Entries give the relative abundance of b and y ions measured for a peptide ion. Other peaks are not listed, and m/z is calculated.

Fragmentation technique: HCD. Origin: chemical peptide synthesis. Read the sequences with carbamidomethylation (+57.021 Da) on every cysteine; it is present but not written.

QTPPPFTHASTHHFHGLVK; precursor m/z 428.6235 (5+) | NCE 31
147.113	999	y_1
230.114	300	b_2
246.181	392	y_2
277.176	60	y_5^2
350.711	98	y_6^2
416.287	450	y_4
419.240	641	y_7^2
424.219	81	b_4
457.574	385	y_12^3
487.770	114	y_8^2
491.257	92	y_13^3
540.279	351	y_14^3
553.346	513	y_5
572.630	384	y_15^3
581.809	255	y_10^2
604.981	354	y_16^3
617.328	450	y_11^2
685.857	262	y_12^2
700.414	459	y_6
736.381	423	y_13^2
809.916	187	y_14^2
837.473	321	y_7
858.442	77	y_15^2
1162.612	64	y_10

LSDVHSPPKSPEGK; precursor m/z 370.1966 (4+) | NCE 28
147.113	56	y_1
201.123	62	b_2
204.134	362	y_2
215.618	225	y_4^2
259.134	83	y_5^2
276.642	69	b_5^2
333.177	57	y_3
355.189	91	y_10^3
371.708	118	y_7^2
382.536	64	b_11^3
388.212	226	y_11^3
420.235	293	y_8^2
426.554	154	y_12^3
430.230	489	y_4
455.565	999	y_13^3
463.751	307	y_9^2
517.262	409	y_5
532.280	224	y_10^2
573.301	68	b_11^2
581.814	150	y_11^2
639.328	91	y_12^2
645.357	103	y_6
742.409	141	y_7
839.462	155	y_8
926.494	81	y_9

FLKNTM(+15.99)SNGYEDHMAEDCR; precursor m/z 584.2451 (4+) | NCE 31
175.119	49	y_1
261.160	163	b_2
290.113	11	y_4^2
302.676	33	b_5^2
335.150	999	y_2
376.194	31	b_6^2
450.177	109	y_3
459.681	97	y_7^2
503.298	56	b_4
505.242	9	b_9^2
517.195	90	y_8^2
579.219	127	y_4
581.716	103	y_9^2
604.345	224	b_5
650.256	457	y_5
663.248	114	y_10^2
691.759	293	y_11^2
691.940	220	y_17^3
729.635	71	y_18^3
748.780	132	y_12^2
781.297	263	y_6
792.296	227	y_13^2
916.338	40	y_15^2
918.356	93	y_7
973.359	47	y_16^2
1033.383	56	y_8
1162.425	39	y_9

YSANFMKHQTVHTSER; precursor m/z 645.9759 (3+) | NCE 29
175.119	302	y_1
251.103	222	b_2
315.154	118	y_5^2
479.241	185	y_8^2
492.241	375	y_4
547.771	409	y_9^2
554.256	127	b_9^2
583.251	98	b_5
604.779	140	b_10^2
611.818	260	y_10^2
629.300	886	y_5
677.338	414	y_11^2
728.369	180	y_6
750.872	384	y_12^2
773.367	106	b_13^2
807.894	530	y_13^2
829.416	367	y_7
843.412	999	y_14^2
886.928	642	y_15^2
957.475	273	y_8
1094.534	285	y_9

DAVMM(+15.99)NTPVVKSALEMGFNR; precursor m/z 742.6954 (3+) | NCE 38
175.119	999	y_1
187.071	474	b_2
286.140	267	b_3
289.162	31	y_2
417.180	73	b_4
493.252	104	y_4
576.795	47	y_10^2
624.292	200	y_5
626.329	59	y_11^2
724.390	120	y_13^2
753.335	138	y_6
866.419	167	y_7
937.456	164	y_8
1024.488	350	y_9
1152.583	161	y_10
1251.651	99	y_11

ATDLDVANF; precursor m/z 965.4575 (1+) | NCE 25
173.092	16	b_2
280.129	99	y_2
288.119	133	b_3
351.166	62	y_3
401.203	124	b_4
450.235	115	y_4
516.230	664	b_5
565.262	65	y_5
615.298	999	b_6
678.346	21	y_6
686.336	625	b_7
800.378	229	b_8

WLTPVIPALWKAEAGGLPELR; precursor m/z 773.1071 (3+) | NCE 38
175.119	307	y_1
288.203	495	y_2
300.171	960	b_2
401.218	383	b_3
471.256	17	y_9^2
498.271	44	b_4
514.298	421	y_4
570.822	117	y_11^2
663.862	101	y_12^2
684.404	123	y_6
720.404	56	y_13^2
741.425	451	y_7
755.922	44	y_14^2
804.449	546	y_15^2
812.462	551	y_8
860.991	116	y_16^2
910.525	18	y_17^2
941.505	456	y_9
959.051	59	y_18^2
1009.575	18	y_19^2
1012.542	999	y_10
1140.637	525	y_11
1326.716	431	y_12
1439.801	94	y_13
1510.838	49	y_14
1607.890	615	y_15
1720.974	17	y_16

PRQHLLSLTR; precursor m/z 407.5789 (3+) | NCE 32
175.119	222	y_1
238.645	5	y_4^2
254.161	99	b_2
260.143	322	b_4^2
276.167	59	y_2
316.685	205	b_5^2
373.227	52	b_6^2
382.220	72	b_3
389.251	83	y_3
416.743	22	b_7^2
420.259	7	y_7^2
473.285	8	b_8^2
476.283	813	y_4
519.279	999	b_4
562.338	24	y_9^2
589.367	708	y_5
632.363	102	b_5
702.451	114	y_6

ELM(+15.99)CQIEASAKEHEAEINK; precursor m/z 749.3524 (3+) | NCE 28
147.113	86	y_1
243.134	90	b_2
261.156	121	y_2
374.240	95	y_3
390.169	75	b_3
420.714	36	y_7^2
485.235	17	y_8^2
549.283	54	y_9^2
574.320	69	y_5
584.801	74	y_10^2
628.318	126	y_11^2
663.836	348	y_12^2
678.259	19	b_5
703.362	65	y_6
728.357	999	y_13^2
772.348	14	b_13^2
784.899	599	y_14^2
791.343	19	b_6
840.421	288	y_7
848.929	338	y_15^2
872.387	18	b_15^2
928.944	856	y_16^2
936.909	41	b_16^2
969.464	64	y_8
993.451	21	b_17^2
1002.462	271	y_17^2
1050.472	21	b_18^2
1255.628	21	y_11

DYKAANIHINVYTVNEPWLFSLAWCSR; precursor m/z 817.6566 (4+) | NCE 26
175.119	234	y_1
262.151	101	y_2
422.182	193	y_3
440.211	49	y_7^2
608.261	661	y_4
615.976	95	b_16^3
620.328	74	b_11^2
648.327	164	b_17^3
679.298	852	y_5
701.859	63	b_12^2
710.353	101	b_18^3
748.048	238	b_19^3
752.383	89	b_13^2
792.382	309	y_6
797.071	69	b_20^3
801.917	286	b_14^2
858.939	137	b_15^2
879.414	492	y_7
923.460	999	b_16^2
933.454	217	y_15^2
949.482	79	b_24^3
971.987	132	b_17^2
1026.483	528	y_8
1051.531	126	y_26^3
1065.026	317	b_18^2
1121.541	134	y_18^2
1121.568	134	b_19^2
1139.567	138	y_9
1140.580	137	b_10
1423.719	73	b_24^2

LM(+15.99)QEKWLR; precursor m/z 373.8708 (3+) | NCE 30
175.119	999	y_1
261.127	57	b_2
288.203	348	y_2
301.692	22	y_4^2
389.185	21	b_3
430.243	17	y_6^2
474.282	523	y_3
503.761	303	y_7^2
602.377	190	y_4
731.420	221	y_5
859.478	13	y_6

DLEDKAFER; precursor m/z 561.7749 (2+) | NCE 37
175.119	479	y_1
229.118	518	b_2
304.162	116	y_2
325.685	113	y_5^2
358.161	77	b_3
383.198	140	y_6^2
447.719	103	y_7^2
451.230	408	y_3
473.188	19	b_4
504.261	164	y_8^2
522.267	999	y_4
601.283	7	b_5
650.362	762	y_5
672.320	32	b_6
765.389	686	y_6
819.388	5	b_7
894.432	611	y_7
1007.516	8	y_8